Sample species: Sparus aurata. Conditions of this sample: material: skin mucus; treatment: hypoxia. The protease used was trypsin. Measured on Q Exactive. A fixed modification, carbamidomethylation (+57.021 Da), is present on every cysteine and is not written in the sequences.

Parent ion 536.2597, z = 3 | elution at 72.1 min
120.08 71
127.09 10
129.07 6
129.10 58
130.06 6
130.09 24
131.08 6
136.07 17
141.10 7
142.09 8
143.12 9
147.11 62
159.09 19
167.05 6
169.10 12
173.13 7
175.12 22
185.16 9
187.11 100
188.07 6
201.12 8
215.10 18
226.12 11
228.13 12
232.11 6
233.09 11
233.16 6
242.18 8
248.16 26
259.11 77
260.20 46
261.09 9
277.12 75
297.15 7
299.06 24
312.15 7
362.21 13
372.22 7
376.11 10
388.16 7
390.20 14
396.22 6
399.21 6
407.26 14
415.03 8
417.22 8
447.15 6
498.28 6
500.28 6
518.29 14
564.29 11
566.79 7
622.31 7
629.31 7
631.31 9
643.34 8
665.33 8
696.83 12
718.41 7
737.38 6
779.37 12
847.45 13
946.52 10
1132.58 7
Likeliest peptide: DVMEDAVENKLDTK - 99%
PTMs: none
Chemical formula: C66H111N17O27S
Share of listed intensity explained: 35%
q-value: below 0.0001
Protein match: Syntaxin binding protein 3 (STXBP3, A0A671TQL4)
Protein's organism: Sparus aurata
Observed mass: 1605.757 Da
Fragment matches: 129.10 (y1-H2O), 130.09 (y1-NH3), 147.11 (y1), 187.11 (a2), 215.10 (b2), 248.16 (y2), 376.11 (MED internal), 447.15 (MEDA internal), 566.79 (y10(2+)), 622.31 (y11-H2O(2+)), 631.31 (y11(2+)), 696.83 (y12(2+)), 718.41 (y6), 847.45 (y7), 946.52 (y8), 1132.58 (y10)